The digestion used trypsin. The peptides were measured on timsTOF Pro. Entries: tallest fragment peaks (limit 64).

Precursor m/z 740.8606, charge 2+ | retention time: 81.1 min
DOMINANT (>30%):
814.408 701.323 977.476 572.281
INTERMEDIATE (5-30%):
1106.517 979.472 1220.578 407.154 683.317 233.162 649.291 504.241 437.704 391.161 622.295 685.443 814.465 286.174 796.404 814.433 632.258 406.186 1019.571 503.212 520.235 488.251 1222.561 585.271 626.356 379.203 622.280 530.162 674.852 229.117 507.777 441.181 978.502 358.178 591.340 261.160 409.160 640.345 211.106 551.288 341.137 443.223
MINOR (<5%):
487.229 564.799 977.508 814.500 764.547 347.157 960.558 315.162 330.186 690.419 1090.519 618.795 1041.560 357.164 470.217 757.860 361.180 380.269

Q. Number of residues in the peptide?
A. 11 residues in total.

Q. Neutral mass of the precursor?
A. 1479.707 Da = 2 × (m/z − 1.00728).

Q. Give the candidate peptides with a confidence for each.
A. FLNEYLEYYAR - 99%

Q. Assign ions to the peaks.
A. y6 at 814.408; y5 at 701.323; y7 at 977.476; y4 at 572.281; y8 at 1106.517; y9 at 1220.578; int. NEY at 407.154; y5-H2O at 683.317; a2 at 233.162; b5-H2O at 649.291; b4 at 504.241; y6-H2O at 796.404; b3-NH3 at 358.178; b2 at 261.160